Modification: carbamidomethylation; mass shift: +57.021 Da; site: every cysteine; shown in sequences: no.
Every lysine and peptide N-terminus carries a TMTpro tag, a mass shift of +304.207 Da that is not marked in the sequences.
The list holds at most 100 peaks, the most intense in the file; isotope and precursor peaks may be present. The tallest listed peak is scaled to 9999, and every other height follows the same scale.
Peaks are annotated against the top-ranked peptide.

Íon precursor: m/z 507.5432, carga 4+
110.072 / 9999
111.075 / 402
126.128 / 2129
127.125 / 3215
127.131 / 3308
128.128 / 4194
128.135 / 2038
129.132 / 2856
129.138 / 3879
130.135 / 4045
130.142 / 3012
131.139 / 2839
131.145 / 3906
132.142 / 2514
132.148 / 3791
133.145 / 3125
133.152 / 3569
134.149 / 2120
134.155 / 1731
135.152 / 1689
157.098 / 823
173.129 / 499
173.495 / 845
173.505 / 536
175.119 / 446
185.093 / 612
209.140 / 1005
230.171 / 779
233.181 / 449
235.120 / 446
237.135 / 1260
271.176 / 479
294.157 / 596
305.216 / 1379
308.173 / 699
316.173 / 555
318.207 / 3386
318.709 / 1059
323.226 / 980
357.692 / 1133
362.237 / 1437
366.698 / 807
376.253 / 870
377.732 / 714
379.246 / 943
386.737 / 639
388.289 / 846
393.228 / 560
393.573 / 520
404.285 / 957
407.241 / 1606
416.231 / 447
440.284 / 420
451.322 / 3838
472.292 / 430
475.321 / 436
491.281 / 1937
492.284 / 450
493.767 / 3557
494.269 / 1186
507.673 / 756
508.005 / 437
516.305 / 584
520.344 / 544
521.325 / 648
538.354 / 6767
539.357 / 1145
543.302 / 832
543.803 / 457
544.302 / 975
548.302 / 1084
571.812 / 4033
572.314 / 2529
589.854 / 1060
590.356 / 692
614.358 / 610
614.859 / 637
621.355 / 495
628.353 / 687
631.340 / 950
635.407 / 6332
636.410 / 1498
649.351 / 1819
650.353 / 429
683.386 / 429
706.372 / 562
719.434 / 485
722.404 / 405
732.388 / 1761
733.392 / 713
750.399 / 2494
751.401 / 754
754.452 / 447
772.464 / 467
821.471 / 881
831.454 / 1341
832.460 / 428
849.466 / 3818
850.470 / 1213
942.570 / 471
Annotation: 110.07 = Imm-H; 111.08 = Imm-H M+1; 126.13 = reporter; 127.13 = reporter; 127.13 = reporter; 128.13 = reporter; 128.14 = reporter; 129.13 = reporter; 129.14 = reporter; 130.14 = reporter; 130.14 = reporter; 131.14 = reporter; 131.15 = reporter; 132.14 = reporter; 132.15 = reporter; 133.15 = reporter; 133.15 = reporter; 134.15 = reporter; 134.16 = reporter; 135.15 = reporter; 157.10 = internal VG; 185.09 = internal PS; 209.14 = internal VH-CO; 235.12 = internal HP; 237.14 = internal VH; 294.16 = internal HVG; 305.22 = tag ion; 308.17 = internal GIH; 318.21 = y3++; 318.71 = y3++ M+1; 376.25 = b1; 377.73 = y4-H2O++; 386.74 = y4++; 393.23 = internal VHVG; 393.57 = y8+++; 407.24 = internal HVGI; 451.32 = y1; 491.28 = b2; 492.28 = b2 M+1; 493.77 = b7++; 494.27 = b7++ M+1; 520.34 = y2-H2O; 521.33 = y7++; 538.35 = y2; 539.36 = y2 M+1; 543.30 = b8++; 543.80 = b8++ M+1; 548.30 = b3; 571.81 = b9++; 572.31 = b9++ M+1; 589.85 = y8++; 590.36 = y8++ M+1; 621.36 = a4; 628.35 = b10++; 631.34 = b4-H2O; 635.41 = y3; 636.41 = y3 M+1; 649.35 = b4; 650.35 = b4 M+1; 722.40 = a5; 732.39 = b5-H2O; 733.39 = b5-H2O M+1; 750.40 = b5; 751.40 = b5 M+1; 754.45 = y4-H2O; 772.46 = y4; 821.47 = a6; 831.45 = b6-H2O; 832.46 = b6-H2O M+1; 849.47 = b6; 850.47 = b6 M+1; 942.57 = y6
Peptide: AN[Deamidated]GTTVHVGIHPSK, 99%
Chemical formula: C77[13C]14H149N21[15N]4O26

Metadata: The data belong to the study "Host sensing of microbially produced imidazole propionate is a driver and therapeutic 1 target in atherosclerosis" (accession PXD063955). Sampled organism(s): Mus musculus. The sample was digested using trypsin. These are HCD spectra acquired on Orbitrap Fusion.